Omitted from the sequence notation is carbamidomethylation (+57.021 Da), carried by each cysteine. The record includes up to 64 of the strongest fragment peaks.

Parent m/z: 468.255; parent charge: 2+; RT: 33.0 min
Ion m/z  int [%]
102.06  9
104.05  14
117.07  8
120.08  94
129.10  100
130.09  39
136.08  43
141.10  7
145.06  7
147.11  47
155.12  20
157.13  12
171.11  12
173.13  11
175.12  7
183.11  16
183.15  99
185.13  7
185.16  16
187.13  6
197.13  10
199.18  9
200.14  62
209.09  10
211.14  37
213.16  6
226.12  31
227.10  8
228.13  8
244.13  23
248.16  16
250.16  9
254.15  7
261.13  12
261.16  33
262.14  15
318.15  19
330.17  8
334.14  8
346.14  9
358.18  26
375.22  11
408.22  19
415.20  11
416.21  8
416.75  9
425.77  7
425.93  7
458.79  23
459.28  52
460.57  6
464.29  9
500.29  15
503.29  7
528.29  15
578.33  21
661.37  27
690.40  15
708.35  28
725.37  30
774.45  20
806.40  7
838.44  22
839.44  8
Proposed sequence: PLM(ox)GIFNK
Match confidence: 99%
PTMs: oxidation on M3
Elemental formula: C43H70N10O11S
Calculated monoisotopic mass: 934.4946 Da
Cleavages seen: 7 of 7
Fragment ions: 104.05 is immonium M | 120.08 is immonium F | 129.10 is y1-H2O | 130.09 is y1-NH3 | 147.11 is y1 | 171.11 is GI internal | 183.15 is a2 | 211.14 is b2 | 244.13 is y2-NH3 | 261.13 is LM(ox) internal | 261.16 is y2 | 318.15 is LM(ox)G internal | 358.18 is b3 | 408.22 is y3 | 415.20 is b4 | 464.29 is b5-CH4SO | 500.29 is a5 | 503.29 is y4-H2O | 528.29 is b5 | 578.33 is y5 | 661.37 is y6-CH4SO | 725.37 is y6 | 774.45 is y7-CH4SO | 838.44 is y7

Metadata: Digestion protease: trypsin. Instrument: Q Exactive HF (fragmentation by HCD).